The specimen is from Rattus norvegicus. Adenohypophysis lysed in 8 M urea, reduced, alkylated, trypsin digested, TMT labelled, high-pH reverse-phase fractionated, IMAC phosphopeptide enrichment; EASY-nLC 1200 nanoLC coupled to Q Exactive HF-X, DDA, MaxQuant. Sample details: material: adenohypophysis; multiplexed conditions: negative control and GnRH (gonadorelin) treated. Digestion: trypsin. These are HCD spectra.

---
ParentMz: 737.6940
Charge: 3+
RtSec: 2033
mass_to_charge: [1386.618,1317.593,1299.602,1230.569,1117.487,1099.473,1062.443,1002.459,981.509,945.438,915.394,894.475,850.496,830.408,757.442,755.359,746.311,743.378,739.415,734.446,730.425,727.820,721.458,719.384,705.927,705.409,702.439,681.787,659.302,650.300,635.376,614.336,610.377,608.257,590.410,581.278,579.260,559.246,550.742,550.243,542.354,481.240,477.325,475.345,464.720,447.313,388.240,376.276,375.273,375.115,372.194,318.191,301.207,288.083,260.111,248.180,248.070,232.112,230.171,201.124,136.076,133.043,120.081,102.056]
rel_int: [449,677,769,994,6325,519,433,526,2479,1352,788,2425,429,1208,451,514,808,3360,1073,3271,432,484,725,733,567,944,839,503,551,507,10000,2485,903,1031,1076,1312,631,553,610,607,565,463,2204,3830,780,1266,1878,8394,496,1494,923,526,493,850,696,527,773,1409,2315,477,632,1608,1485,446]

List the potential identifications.
(tmt)-ASPEESDGDLSC(cam)VC(cam)VK(tmt) [0.99]

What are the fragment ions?
mz,ion
376.276,y1
475.345,y2
635.376,y3
318.191,y3(2+)
734.446,y4
894.475,y5
981.509,y6
301.207,b1
388.240,b2
614.336,b4
743.378,b5
830.408,b6
945.438,b7
1002.459,b8
1117.487,b9
1230.569,b10
1317.593,b11
1099.473,b9-H2O
1299.602,b11-H2O
201.124,int. LS
248.070,int. SC(cam)
288.083,int. DGD
375.115,int. SDGD
102.056,imm(E)
133.043,imm(C(cam))
230.171,intact tag

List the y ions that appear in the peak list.
y1, y2, y3, y4, y5 and y6.

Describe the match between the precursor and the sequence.
Error 0.0 ppm vs. calculated m/z 737.6940.

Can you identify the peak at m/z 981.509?
Peak at m/z 981.509, assigned y6: the last 6 residues (SCVCVK), charge 1+.